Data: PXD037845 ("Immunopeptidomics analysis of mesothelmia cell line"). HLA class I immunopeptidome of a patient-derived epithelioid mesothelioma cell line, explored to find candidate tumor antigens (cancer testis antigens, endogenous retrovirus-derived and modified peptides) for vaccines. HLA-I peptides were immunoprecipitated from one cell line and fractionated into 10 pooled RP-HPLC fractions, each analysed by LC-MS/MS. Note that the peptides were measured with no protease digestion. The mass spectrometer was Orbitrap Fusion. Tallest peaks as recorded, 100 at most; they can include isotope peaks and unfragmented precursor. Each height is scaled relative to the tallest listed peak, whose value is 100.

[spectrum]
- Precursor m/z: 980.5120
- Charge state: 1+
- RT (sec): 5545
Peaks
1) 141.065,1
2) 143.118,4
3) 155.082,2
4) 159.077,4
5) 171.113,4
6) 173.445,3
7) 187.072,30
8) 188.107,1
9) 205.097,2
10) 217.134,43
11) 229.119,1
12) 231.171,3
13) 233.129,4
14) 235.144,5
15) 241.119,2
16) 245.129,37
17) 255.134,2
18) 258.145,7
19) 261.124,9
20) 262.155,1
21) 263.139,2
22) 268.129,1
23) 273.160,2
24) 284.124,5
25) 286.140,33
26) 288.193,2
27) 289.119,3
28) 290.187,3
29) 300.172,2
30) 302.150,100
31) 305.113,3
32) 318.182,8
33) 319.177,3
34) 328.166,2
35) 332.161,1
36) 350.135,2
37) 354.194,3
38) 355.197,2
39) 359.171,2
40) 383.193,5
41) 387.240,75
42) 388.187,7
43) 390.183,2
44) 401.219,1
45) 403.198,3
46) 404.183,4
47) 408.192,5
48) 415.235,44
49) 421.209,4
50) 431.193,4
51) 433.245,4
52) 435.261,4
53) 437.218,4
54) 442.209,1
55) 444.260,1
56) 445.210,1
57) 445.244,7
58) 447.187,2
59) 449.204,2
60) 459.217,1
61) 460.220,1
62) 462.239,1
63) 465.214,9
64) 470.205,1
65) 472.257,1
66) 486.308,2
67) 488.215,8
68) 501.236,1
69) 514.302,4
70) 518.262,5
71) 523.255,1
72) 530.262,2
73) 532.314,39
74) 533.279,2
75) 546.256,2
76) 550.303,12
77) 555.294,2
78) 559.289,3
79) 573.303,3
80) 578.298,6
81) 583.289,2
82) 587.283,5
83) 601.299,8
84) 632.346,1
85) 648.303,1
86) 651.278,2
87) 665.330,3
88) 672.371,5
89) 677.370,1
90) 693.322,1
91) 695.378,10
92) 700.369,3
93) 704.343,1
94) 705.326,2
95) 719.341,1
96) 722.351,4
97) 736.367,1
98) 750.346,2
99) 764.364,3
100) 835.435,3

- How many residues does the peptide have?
  A total of 9 residues.

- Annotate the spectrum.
  159.077 = a2, 187.072 = b2, 231.171 = y2, 258.145 = a3, 286.140 = b3, 288.193 = y3, 302.150 = PFG internal, 318.182 = FGI internal, 408.192 = YPF internal, 415.235 = PFGI internal, 421.209 = a4, 431.193 = b4-H2O, 435.261 = y4, 449.204 = b4, 465.214 = YPFG internal, 518.262 = a5, 532.314 = y5, 546.256 = b5, 665.330 = a6, 693.322 = b6, 695.378 = y6, 722.351 = a7, 750.346 = b7

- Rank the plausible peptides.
  GEVYPFGIV - 0.99

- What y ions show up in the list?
  y2, y3, y4, y5 and y6.